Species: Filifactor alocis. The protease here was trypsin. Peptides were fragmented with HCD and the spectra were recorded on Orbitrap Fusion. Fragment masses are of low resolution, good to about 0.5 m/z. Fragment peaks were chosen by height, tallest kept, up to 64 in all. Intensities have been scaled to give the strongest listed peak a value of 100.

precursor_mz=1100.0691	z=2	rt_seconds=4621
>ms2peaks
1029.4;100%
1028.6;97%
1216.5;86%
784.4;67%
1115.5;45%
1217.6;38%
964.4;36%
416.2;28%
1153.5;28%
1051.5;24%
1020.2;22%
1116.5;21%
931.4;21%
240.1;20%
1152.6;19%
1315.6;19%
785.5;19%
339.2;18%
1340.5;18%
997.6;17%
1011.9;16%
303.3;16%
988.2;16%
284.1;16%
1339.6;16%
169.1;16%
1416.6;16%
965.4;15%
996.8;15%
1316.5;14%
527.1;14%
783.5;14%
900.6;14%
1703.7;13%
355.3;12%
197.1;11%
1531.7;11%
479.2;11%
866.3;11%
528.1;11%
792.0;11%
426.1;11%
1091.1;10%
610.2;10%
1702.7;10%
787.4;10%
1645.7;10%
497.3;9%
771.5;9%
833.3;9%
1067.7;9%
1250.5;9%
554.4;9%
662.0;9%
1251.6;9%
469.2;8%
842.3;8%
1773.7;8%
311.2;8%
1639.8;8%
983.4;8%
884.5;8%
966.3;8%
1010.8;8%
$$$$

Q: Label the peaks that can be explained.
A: 1029.4: y21++ | 1028.6: y10 | 1216.5: y12 | 784.4: y8 | 1115.5: y11 | 1217.6: y12 M+1 | 416.2: y4 | 1153.5: b13-H2O | 1020.2: y21-H2O++ | 1116.5: y11 M+1 | 931.4: y9 | 240.1: b3 | 1315.6: y13 | 785.5: y8 M+1 | 339.2: b4 | 303.3: y3 | 1416.6: y14 | 1316.5: y13 M+1 | 783.5: b9 | 1703.7: y17 M+1 | 479.2: b6-H2O | 866.3: b10-H2O | 426.1: b5 | 1091.1: precursor-H2O++ | 1702.7: y17 | 1645.7: y16 | 497.3: b6 | 1250.5: b14-H2O | 554.4: b7 | 469.2: a6 | 1773.7: y18 | 311.2: a4 | 983.4: b11 | 884.5: b10

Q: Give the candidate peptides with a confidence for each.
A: AAPVSAGDNTVTSPM[+15.9949]PGTILGVK
How sure: 99%

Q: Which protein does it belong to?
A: Glutaconyl-CoA decarboxylase subunit gamma (HMPREF0389_01467, D6GTM9), residues 71 to 93.

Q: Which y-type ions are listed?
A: y3, y4, y8, y9, y10, y11, y12, y13, y14, y16, y17, y18 and y21.